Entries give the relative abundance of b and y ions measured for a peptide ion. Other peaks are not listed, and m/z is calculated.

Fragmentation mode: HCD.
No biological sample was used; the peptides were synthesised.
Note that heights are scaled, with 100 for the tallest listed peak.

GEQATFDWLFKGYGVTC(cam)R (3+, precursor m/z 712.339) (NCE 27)
175.119 (10.0) "y(1)"
187.071 (43.0) "b(2)"
315.130 (44.0) "b(3)"
378.179 (3.0) "y(6)^2"
386.167 (15.0) "b(4)"
436.197 (7.0) "y(3)"
470.737 (16.0) "y(8)^2"
487.215 (5.0) "b(5)"
535.266 (7.0) "y(4)"
544.271 (12.0) "y(9)^2"
592.287 (25.0) "y(5)"
600.813 (12.0) "y(10)^2"
693.853 (36.0) "y(11)^2"
751.366 (36.0) "y(12)^2"
755.350 (7.0) "y(6)"
812.372 (47.0) "y(7)"
824.901 (54.0) "y(13)^2"
875.424 (92.0) "y(14)^2"
910.943 (100.0) "y(15)^2"
940.467 (19.0) "y(8)"
974.972 (30.0) "y(16)^2"
1087.535 (20.0) "y(9)"
1200.619 (6.0) "y(10)"
1386.699 (3.0) "y(11)"

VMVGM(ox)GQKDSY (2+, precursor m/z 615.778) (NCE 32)
182.081 (50.0) "y(1)"
231.116 (100.0) "b(2)"
269.113 (15.0) "y(2)"
330.185 (6.0) "b(3)"
387.206 (3.0) "b(4)"
422.679 (5.0) "y(7)^2"
500.724 (9.0) "y(9)^2"
512.235 (38.0) "y(4)"
534.241 (6.0) "b(5)"
566.244 (4.0) "y(10)^2"
640.294 (7.0) "y(5)"
697.315 (35.0) "y(6)"
844.351 (12.0) "y(7)"
901.372 (75.0) "y(8)"
962.443 (5.0) "b(9)"
1000.440 (51.0) "y(9)"
1049.475 (4.0) "b(10)"
1131.481 (7.0) "y(10)"

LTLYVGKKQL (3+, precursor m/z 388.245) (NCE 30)
132.102 (27.7) "y(1)"
215.139 (84.6) "b(2)"
336.724 (18.5) "y(6)^2"
388.255 (56.9) "y(3)"
418.255 (89.2) "y(7)^2"
474.797 (23.1) "y(8)^2"
525.321 (40.0) "y(9)^2"
573.372 (100.0) "y(5)"
672.440 (84.6) "y(6)"
835.504 (83.1) "y(7)"